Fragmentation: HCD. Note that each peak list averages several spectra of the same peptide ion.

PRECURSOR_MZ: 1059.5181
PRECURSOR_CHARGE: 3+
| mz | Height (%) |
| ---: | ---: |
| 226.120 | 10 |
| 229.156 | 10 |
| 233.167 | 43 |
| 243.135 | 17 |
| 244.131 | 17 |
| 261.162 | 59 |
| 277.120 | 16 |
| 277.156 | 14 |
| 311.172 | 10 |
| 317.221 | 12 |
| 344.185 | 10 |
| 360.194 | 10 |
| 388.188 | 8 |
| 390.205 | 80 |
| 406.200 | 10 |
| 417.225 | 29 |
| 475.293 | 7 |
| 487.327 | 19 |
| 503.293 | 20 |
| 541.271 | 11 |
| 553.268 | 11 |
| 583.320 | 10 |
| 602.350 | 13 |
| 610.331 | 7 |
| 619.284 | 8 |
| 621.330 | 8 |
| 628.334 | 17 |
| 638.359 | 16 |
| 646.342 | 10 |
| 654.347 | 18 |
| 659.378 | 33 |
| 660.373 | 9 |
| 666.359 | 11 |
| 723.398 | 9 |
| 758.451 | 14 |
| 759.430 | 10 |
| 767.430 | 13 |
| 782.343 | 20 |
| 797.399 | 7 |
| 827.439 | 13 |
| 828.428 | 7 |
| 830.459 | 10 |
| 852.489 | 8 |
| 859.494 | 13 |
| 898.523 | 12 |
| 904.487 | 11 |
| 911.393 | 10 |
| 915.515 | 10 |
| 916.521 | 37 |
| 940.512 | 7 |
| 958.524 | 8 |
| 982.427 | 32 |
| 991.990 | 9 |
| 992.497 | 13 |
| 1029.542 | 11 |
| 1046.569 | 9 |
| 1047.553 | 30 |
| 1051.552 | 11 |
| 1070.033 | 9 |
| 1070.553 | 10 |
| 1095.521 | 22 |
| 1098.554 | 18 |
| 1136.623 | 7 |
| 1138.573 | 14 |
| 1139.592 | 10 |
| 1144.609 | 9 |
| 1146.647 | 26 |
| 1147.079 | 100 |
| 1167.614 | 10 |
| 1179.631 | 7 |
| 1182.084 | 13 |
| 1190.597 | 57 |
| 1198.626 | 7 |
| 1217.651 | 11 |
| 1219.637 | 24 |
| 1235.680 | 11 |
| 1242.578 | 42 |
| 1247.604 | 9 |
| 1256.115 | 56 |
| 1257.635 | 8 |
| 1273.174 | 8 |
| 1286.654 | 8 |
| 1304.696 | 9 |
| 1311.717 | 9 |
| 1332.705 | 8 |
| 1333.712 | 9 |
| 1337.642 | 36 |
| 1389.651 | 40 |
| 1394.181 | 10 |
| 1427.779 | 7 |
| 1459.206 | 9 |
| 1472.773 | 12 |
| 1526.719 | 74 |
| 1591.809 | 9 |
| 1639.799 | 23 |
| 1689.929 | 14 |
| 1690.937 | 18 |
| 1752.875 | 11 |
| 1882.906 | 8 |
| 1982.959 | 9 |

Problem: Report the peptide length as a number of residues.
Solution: The peptide is 27 residues long.

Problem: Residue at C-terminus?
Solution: R, that is, arginine.

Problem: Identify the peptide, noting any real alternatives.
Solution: LFELYMSPGGVTELIHFFIAEYSDNQR
Confidence: 0.99

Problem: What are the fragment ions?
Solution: 233.167 a2, 243.135 int EL, 261.162 b2, 277.120 int FE, 277.156 int LY, 311.172 int PGGV, 344.185 int TEL, 388.188 int ELY-H2O, 390.205 b3, 406.200 int ELY, 417.225 y3, 475.293 a4, 503.293 b4, 541.271 int PGGVTE, 553.268 int FELY, 619.284 y5, 638.359 a5, 666.359 b5, 782.343 y6, 797.399 b6, 911.393 y7, 982.427 y8, 991.990 y16++, 992.497 y16++ M+1, 1070.033 y18++, 1095.521 b10, 1098.554 y19++, 1138.573 y20-NH3++, 1147.079 y20++, 1182.084 y21-NH3++, 1190.597 y21++, 1242.578 y10, 1247.604 y22-NH3++, 1256.115 y22++, 1337.642 y23++, 1389.651 y11, 1394.181 y24++, 1526.719 y12, 1639.799 y13, 1752.875 y14, 1982.959 y16

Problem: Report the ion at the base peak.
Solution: The identity of the m/z 1147.079 peak is y20++: the last 20 residues (PGGVTELIHFFIAEYSDNQR), charge 2+.

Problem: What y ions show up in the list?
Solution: y3, y5, y6, y7, y8, y10, y11, y12, y13, y14, y16, y18, y19, y20, y21, y22, y23 and y24.

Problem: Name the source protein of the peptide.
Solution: GDP-mannose pyrophosphatase (nudK, P37128), residues 115 to 141.

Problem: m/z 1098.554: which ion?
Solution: For m/z 1098.554, the assignment is y19++: the last 19 residues (GGVTELIHFFIAEYSDNQR), charge 2+.